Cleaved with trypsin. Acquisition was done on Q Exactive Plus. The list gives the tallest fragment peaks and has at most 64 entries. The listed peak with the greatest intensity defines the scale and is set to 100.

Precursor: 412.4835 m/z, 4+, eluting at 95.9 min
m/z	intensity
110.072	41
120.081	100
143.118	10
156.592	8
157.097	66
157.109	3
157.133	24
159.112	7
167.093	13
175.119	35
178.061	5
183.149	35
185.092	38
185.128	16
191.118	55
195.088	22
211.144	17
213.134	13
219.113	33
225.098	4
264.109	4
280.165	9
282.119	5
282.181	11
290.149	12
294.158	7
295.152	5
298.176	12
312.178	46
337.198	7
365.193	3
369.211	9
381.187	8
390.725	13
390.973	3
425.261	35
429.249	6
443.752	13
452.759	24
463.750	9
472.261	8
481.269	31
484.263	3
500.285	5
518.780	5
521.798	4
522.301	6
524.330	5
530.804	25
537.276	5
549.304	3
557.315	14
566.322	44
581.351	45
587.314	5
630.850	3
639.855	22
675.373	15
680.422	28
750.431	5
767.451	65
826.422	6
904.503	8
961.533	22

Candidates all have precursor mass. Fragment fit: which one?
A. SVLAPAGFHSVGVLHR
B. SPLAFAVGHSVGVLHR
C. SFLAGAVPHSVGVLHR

B fits best. A count of matched b and y ions gives 11 for A, 21 for B and 11 for C.

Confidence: 99%
Annotation:
110.072  imm. H
120.081  imm. F
156.592  y2²⁺
157.097  a2
157.109  y1-H2O
157.133  internal LA-CO
167.093  internal GH-CO
175.119  y1
183.149  internal PL-CO
185.092  b2
185.128  internal LA
191.118  internal AF-CO
195.088  internal GH
211.144  internal PL
213.134  y3²⁺
219.113  internal AF
225.098  internal HS
264.109  internal GHS-H2O
280.165  b3-H2O
282.119  internal GHS
282.181  internal PLA
290.149  internal AFA
294.158  internal VGH
295.152  y2-NH3
298.176  b3
312.178  y2
365.193  internal AVGH
369.211  b4
381.187  internal VGHS
390.725  y15⁴⁺
390.973  y15⁴⁺+i
425.261  y3
429.249  internal PLAF
443.752  y8-H2O²⁺
452.759  y8²⁺
472.261  y9-H2O²⁺
481.269  y9²⁺
500.285  internal PLAFA
521.798  y10-H2O²⁺
522.301  y10-H2O²⁺+i
524.330  y4
530.804  y10²⁺
557.315  y11-H2O²⁺
566.322  y11²⁺
581.351  y5
587.314  b6
630.850  y12-H2O²⁺
639.855  y12²⁺
675.373  y13²⁺
680.422  y6
750.431  y7-NH3
767.451  y7
904.503  y8
961.533  y9